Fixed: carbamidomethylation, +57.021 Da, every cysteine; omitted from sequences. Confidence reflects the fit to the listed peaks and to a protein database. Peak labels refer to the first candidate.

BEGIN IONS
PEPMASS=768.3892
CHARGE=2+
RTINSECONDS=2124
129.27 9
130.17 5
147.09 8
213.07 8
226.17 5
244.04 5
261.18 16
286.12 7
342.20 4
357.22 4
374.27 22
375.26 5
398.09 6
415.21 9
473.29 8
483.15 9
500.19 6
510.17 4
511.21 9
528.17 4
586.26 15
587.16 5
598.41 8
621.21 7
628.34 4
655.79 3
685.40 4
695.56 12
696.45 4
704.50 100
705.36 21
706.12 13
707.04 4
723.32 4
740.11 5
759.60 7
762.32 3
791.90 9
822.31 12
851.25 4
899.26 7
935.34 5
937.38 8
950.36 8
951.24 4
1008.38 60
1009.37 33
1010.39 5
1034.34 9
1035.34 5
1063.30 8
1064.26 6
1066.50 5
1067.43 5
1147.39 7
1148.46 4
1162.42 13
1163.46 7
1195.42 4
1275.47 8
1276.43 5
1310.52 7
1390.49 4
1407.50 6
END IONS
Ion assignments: 147.09 is y1 +K, 261.18 is y2 +N, 374.27 is y3 +L, 473.29 is y4 +V, 586.26 is y5 +L, 685.40 is y6 +V, 822.31 is y7 +H, 937.38 is y8 +D, 1066.50 is y9 +E, 1195.42 is y10 +E, 598.41 is y10(2+), 1310.52 is y11 +D, 655.79 is y11(2+), 1407.50 is y12 +P, 704.50 is y12(2+), 740.11 is y13(2+) +A, 226.17 is b3 +GAP, 851.25 is b8, 950.36 is b9 +V, 1063.30 is b10 +L, 1162.42 is b11 +V, 1275.47 is b12 +L, 244.04 is y2-NH3, 357.22 is y3-NH3, 129.27 is b2 or y1-H2O, 695.56 is b13(2+) or y12-H2O(2+), 375.26 is y3 isotope, 587.16 is y5 isotope, 951.24 is b9 isotope, 1064.26 is b10 isotope, 1163.46 is b11 isotope, 1276.43 is b12 isotope
Sequence: GAPDEEDHVLVLNK
P(correct): 99%
Error: +0.7 ppm; Bond coverage: 13 of 13; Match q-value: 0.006; Measured neutral mass: 1534.764 Da; Stretches of unproven order: none

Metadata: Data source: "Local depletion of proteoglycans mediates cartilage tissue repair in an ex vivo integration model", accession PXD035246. Source species: Sus scrofa domesticus. Digestion: trypsin. The instrument in this experiment was Orbitrap Fusion Lumos; ions were fragmented by HCD. Fragment masses are of low resolution, good to about 0.5 m/z.